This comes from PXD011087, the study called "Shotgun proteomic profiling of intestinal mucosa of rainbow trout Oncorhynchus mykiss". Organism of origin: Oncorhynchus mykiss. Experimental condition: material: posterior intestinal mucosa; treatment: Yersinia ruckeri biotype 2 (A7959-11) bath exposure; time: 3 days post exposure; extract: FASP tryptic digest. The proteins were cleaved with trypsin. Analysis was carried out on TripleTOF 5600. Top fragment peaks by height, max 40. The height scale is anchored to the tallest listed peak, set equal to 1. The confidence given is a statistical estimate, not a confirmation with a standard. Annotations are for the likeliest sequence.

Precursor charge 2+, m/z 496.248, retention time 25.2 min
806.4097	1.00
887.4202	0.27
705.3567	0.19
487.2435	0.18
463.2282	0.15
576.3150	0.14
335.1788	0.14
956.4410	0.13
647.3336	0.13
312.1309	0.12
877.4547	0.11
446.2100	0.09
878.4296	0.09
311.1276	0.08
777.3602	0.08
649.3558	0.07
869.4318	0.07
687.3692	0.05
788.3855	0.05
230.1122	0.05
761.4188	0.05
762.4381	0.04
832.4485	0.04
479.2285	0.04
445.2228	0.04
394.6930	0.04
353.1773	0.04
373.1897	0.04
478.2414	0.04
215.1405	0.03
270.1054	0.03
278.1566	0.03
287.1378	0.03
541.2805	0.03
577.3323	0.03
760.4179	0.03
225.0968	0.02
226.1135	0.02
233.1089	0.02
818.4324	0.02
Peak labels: 270.1054: b(3)-NH3+; 278.1566: y(2)+; 287.1378: b(3)+; 335.1788: y(3)+; 353.1773: y(6)++; 445.2228: y(4)-H2O+; 446.2100: y(4)-NH3+; 463.2282: y(4)+; 487.2435: p-H2O++; 576.3150: y(5)+; 705.3567: y(6)+; 788.3855: y(7)-H2O+; 806.4097: y(7)+; 877.4547: y(8)+
Best match: NATEIQGMK
Confidence: very high
PTMs: none
Molecular formula: C40H70N12O15S
Share of listed intensity explained: 58%
Bond coverage: 7 of 8
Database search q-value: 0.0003
Neutral mass: 990.481 Da
Order taken from the database: M8-K9